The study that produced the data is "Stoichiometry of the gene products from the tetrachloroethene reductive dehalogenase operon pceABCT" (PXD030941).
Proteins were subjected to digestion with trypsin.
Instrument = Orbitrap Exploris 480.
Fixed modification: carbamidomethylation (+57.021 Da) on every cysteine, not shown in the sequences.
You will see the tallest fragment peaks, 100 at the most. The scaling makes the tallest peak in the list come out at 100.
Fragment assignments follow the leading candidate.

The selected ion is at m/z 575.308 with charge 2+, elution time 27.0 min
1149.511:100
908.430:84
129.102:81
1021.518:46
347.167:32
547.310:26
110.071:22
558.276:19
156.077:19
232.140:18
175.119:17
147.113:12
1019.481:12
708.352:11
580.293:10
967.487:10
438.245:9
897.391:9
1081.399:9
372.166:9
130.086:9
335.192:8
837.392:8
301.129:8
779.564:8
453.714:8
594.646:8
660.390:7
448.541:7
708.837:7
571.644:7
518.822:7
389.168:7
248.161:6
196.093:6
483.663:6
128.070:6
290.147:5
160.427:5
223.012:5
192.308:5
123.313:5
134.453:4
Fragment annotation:
147.113: y(1)
248.161: y(2)
335.192: y(3)
580.293: y(6)
708.352: y(7)
837.392: y(8)
908.430: y(9)
1021.518: y(10)
129.102: y(1)-H2O
130.086: y(1)-NH3
Matches: {"KLAEQSSASTK": "very strong, 99%"}
Mods: none
Monoisotopic mass: 1148.6037 Da
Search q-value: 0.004
Measured neutral mass: 1148.601 Da
Residues whose order the peaks leave open: S6-A8